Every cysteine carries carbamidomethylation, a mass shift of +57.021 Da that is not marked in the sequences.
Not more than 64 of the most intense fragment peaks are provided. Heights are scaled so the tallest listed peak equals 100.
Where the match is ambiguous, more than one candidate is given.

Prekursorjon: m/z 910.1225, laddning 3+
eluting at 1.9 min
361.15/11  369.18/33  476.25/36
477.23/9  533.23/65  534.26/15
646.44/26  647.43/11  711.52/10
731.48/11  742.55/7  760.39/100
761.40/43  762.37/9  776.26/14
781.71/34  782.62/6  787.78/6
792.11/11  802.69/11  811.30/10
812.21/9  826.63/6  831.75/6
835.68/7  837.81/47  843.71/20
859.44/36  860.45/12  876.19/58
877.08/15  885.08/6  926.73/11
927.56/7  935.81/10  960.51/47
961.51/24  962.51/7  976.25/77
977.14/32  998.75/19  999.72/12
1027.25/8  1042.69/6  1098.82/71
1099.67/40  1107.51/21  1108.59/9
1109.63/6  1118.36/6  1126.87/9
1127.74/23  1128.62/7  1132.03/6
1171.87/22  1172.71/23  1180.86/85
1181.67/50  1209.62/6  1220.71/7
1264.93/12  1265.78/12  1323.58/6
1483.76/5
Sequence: AEPAPPPAPVFFALDTFTVNLGDADR
Confidence in the match: almost certain, 99%
Alternatives: none
Formula: C126H186N30O38
Explained intensity: 63%
Bond coverage: 14 of 25
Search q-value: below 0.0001
Neutral mass: 2727.346 Da
Assigned peaks:
y3 361.15
y4 476.25
y5 533.23
y6 646.44
y7 760.39
y8 859.44
y9 960.51
y10 1107.51
y12 1323.58
y21++ 1132.03
y22++ 1180.86
y24++ 1264.93
b4 369.18
b8 731.48
b10 927.56
b16++ 811.30
b17++ 885.08
b18++ 935.81
b21++ 1098.82
b16-H2O++ 802.69
b17-H2O++ 876.19
b18-H2O++ 926.73
b19-H2O++ 976.25
y4 13C 477.23
y5 13C 534.26
y6 13C 647.43
y7 13C 761.40
y8 13C 860.45
y9 13C 961.51
y10 13C 1108.59

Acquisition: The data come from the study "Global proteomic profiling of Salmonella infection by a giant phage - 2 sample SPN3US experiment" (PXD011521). The study profiles the proteome of Salmonella enterica serovar Typhimurium cells infected with the giant phage SPN3US. It compares them with an uninfected culture at 20 minutes post infection. Each sample's gel lane was cut into six slices that were analysed separately. The proteins had been digested by trypsin. Acquisition was done on LTQ Orbitrap Velos. Fragment tolerance: 0.5 m/z.